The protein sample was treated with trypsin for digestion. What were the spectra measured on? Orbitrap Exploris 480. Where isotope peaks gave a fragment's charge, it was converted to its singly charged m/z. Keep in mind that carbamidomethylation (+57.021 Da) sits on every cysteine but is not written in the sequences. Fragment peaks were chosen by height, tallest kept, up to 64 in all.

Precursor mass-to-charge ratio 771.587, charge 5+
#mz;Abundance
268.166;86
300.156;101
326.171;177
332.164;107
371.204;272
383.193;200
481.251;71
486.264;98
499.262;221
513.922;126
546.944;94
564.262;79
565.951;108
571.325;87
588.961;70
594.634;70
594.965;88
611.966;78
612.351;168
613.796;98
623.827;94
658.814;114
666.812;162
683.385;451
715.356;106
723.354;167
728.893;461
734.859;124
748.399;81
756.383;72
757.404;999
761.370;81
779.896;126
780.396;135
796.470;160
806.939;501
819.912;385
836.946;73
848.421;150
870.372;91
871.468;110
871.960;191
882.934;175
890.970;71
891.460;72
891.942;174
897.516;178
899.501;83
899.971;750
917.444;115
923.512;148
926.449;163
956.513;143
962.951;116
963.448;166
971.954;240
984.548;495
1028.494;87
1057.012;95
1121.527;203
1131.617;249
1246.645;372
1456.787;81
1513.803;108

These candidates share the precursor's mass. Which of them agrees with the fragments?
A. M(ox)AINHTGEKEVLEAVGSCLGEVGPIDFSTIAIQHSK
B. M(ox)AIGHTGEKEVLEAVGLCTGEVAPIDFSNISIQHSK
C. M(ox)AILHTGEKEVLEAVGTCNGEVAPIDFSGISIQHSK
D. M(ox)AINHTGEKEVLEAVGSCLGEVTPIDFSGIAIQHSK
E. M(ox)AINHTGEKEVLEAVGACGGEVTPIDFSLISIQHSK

A

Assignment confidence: 99%
Fragment annotation: y3 (371.20); y4 (499.26); y5 (612.35); y6 (683.39); y7 (796.47); y8 (897.52); y9 (984.55); y10 (1131.62); y11 (1246.65); y11(2+) (623.83); y13 (1456.79); y13(2+) (728.89); y13(3+) (486.26); y14 (1513.80); y14(2+) (757.40); y15(2+) (806.94); y16(2+) (871.47); y17(2+) (899.97); y18(2+) (956.51); b3 (332.16); b8 (870.37); b10(2+) (564.26); b11(2+) (613.80); b13(2+) (734.86); b14(3+) (513.92); b15(2+) (819.91); b15(3+) (546.94); b16(2+) (848.42); b16(3+) (565.95); b17(2+) (891.94); b17(3+) (594.97); b18(2+) (971.95); b19(2+) (1028.49); b20(2+) (1057.01); b21(2+) (1121.53); y4-H2O (481.25); y14-H2O(2+) (748.40); y17-H2O(2+) (890.97); y17-NH3(2+) (891.46); b3-CH4SO (268.17); b14-H2O(2+) (761.37); b17-H2O(2+) (882.93); b18-H2O(2+) (962.95); b18-NH3(2+) (963.45); internal-EAV (300.16); internal-PID (326.17); internal-EVGP (383.19)